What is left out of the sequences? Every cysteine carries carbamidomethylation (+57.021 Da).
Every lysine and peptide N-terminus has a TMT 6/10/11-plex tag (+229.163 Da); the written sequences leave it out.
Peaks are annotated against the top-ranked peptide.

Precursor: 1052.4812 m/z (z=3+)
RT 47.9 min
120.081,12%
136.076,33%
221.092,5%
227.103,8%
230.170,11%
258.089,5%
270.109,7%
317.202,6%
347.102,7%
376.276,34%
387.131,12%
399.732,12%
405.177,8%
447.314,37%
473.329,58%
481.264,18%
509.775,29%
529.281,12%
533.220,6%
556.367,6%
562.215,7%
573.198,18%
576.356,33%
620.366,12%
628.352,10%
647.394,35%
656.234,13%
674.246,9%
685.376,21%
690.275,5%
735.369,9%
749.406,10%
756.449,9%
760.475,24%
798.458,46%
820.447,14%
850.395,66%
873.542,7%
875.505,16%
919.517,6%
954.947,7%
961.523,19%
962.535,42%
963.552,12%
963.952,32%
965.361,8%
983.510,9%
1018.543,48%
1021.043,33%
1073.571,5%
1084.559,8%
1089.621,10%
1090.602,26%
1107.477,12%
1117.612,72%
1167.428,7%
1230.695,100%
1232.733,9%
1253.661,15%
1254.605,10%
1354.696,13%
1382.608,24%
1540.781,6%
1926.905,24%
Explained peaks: [(376.276, "y1 +K"), (473.329, "y2 +P"), (620.366, "y3 +M(ox)"), (749.406, "y4 +E"), (820.447, "y5 +A"), (983.510, "y6 +Y"), (1084.559, "y7 +T"), (735.369, "b4"), (850.395, "b5 +D"), (1107.477, "b7 +PC"), (1382.608, "b9 +FQ"), (556.367, "y3-CH4SO"), (756.449, "y5-CH4SO"), (919.517, "y6-CH4SO"), (317.202, "a1"), (270.109, "int(PDG)"), (533.220, "int(PCFQ)"), (562.215, "int(PDGYE)"), (690.275, "int(PDGYEQ)"), (120.081, "Imm-F"), (136.076, "Imm-Y"), (230.170, "whole tag")]
Assignment: DFGWDPCFQPDGYEQTYAEM(ox)PK
Chance of being right: 99%
Next best: nothing close
Molecular formula: C137[13C]8H201N29[15N]2O44S2
Calculated monoisotopic mass: 3154.4094 Da
Precursor error: +3.9 ppm
Explained intensity: 29%
Bond coverage: 11 of 21
Source protein: Inosine triphosphate pyrophosphatase (Itpa, D3ZW55)
Position in protein: 148-169
Organism: Rattus norvegicus
Neutral mass: 3154.422 Da
Stretches of unproven order: D1-W4, P6-C7, F8-Q9, P10-Q15
Another precursor seems to contribute: SPDVGLYGVIPECGETYQSDLAEAK/3 at m/z 1052.87, with y2 447.314, b3 529.281, y3 576.356, b4 628.352, y4 647.394, b5 685.376, y5 760.475, b6 798.458, y6 875.505, b7 961.523, y7 962.535, b8 1018.543, y8 1090.602, b9 1117.612, b10 1230.695, y9 1253.661, y12 1540.781, y15 1926.905

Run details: The sample was obtained from Rattus norvegicus. Experimental condition: material: adenohypophysis; multiplexed conditions: negative control and GnRH (gonadorelin) treated. For digestion, trypsin was used. The instrument was Q Exactive HF, and the fragmentation method was HCD.